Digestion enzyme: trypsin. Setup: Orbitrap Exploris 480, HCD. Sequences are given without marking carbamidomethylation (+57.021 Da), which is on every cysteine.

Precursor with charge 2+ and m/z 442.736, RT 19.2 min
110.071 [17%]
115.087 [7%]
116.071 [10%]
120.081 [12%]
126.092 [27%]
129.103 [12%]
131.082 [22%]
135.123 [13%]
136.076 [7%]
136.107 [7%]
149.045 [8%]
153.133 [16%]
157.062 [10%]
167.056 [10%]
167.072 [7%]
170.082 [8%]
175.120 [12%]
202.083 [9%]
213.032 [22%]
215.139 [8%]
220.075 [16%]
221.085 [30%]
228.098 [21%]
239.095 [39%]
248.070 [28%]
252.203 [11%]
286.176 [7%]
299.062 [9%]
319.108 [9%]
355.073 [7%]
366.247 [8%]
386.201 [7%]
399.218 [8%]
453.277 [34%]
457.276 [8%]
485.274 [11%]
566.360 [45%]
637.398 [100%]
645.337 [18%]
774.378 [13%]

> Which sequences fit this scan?
#1 SCALSNVK[Label:13C(6)] | confident, 99%

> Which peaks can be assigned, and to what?
153.13 y1, 252.20 y2, 366.25 y3, 453.28 y4, 566.36 y5, 637.40 y6, 399.22 y7(2+), 248.07 b2, 319.11 b3, 135.12 y1-H2O, 136.11 y1-NH3, 220.08 a2, 202.08 int. SN

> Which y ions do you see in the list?
y1, y2, y3, y4, y5, y6 and y7.